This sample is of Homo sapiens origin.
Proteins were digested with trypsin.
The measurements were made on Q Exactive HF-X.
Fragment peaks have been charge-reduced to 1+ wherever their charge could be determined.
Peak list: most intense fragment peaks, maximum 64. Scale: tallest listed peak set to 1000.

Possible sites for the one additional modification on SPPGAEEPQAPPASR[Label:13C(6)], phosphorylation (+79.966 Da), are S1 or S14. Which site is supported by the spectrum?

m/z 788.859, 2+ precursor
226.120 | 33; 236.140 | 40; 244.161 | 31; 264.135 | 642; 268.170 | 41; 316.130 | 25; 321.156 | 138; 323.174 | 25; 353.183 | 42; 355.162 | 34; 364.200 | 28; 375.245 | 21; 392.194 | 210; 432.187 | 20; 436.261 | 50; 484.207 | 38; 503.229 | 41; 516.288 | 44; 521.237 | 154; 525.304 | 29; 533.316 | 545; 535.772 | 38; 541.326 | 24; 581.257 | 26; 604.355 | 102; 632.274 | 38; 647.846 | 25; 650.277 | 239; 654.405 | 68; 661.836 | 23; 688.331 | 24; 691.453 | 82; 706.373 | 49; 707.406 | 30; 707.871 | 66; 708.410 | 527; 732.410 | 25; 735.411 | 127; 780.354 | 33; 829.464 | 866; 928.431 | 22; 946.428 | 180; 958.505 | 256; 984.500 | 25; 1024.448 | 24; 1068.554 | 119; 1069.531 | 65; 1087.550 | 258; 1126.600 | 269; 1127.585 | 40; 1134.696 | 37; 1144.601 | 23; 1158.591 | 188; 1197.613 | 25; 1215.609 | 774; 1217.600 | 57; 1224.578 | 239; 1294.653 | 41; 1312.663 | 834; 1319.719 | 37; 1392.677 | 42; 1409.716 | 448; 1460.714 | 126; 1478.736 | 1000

A modification at S1 accounts for y8+ at 829.464, y12+ at 1215.609 and y13+ at 1312.663, whereas one at S14 does not. S1 is the modified position, so the peptide reads S[Phospho]PPGAEEPQAPPASR[Label:13C(6)].

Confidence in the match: very strong
Peak identities:
- PQ internal, 226.120
- b3-H3PO4+, 264.135
- y2+, 268.170
- b4-H3PO4+, 321.156
- PPGA internal, 323.174
- PPAS internal, 353.183
- EPQ internal, 355.162
- b5-H3PO4+, 392.194
- y4+, 436.261
- EEPQ internal, 484.207
- y5-NH3+, 516.288
- b6-H3PO4+, 521.237
- y5+, 533.316
- PPGAEE internal, 581.257
- y6+, 604.355
- b7-H3PO4+, 650.277
- y7+, 732.410
- p-NH3++, 780.354
- y8+, 829.464
- b10-H3PO4+, 946.428
- y9+, 958.505
- y10-H2O+, 1069.531
- y10+, 1087.550
- y11+, 1158.591
- y12+, 1215.609
- y13-H2O+, 1294.653
- y13+, 1312.663
- y14-NH3+, 1392.677
- y14+, 1409.716